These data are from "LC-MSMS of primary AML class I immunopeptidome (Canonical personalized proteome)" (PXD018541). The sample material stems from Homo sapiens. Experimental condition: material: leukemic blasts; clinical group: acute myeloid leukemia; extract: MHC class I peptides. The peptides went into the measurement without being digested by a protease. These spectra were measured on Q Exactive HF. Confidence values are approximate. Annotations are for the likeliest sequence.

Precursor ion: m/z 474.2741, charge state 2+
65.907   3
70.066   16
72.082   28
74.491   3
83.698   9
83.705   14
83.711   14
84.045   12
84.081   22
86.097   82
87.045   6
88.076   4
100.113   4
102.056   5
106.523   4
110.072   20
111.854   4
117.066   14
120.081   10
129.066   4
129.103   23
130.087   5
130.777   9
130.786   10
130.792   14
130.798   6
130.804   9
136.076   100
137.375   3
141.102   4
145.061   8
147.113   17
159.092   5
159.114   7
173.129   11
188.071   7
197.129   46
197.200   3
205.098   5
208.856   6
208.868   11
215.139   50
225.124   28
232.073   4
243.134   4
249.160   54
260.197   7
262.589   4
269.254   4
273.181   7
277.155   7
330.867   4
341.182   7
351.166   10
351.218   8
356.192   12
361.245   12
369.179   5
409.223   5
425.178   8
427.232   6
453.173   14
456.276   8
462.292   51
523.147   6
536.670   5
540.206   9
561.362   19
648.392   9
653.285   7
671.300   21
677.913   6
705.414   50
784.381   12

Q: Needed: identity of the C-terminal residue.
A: K, that is, lysine.

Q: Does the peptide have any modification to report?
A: The answer is no.

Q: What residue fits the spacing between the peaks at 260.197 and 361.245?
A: The spacing of 101.048 matches threonine (T), whose residue mass is 101.048.

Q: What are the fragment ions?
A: y1 +K = 147.113, y2 +L = 260.197, y3 +T = 361.245, y4 +T = 462.292, y5 +V = 561.362, y6 +S = 648.392, y7 +G = 705.414, b2 +EL = 243.134, y1-H2O = 129.103, y1-NH3 = 130.087, b2-H2O = 225.124, b4-H2O = 369.179, a1 = 102.056, a2 = 215.139, imm(V) = 72.082, imm(E-H2O) = 84.045, imm(K-NH3) = 84.081, imm(L/I) = 86.097

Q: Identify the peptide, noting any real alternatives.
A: ELGSVTTLK
Confidence: 0.99

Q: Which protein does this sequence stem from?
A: Leucine-rich repeat-containing protein 27 (LRRC27, Q9C0I9), residues 132 to 140.

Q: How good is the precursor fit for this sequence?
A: The deviation from the calculated m/z of 474.2740 is +0.1 ppm.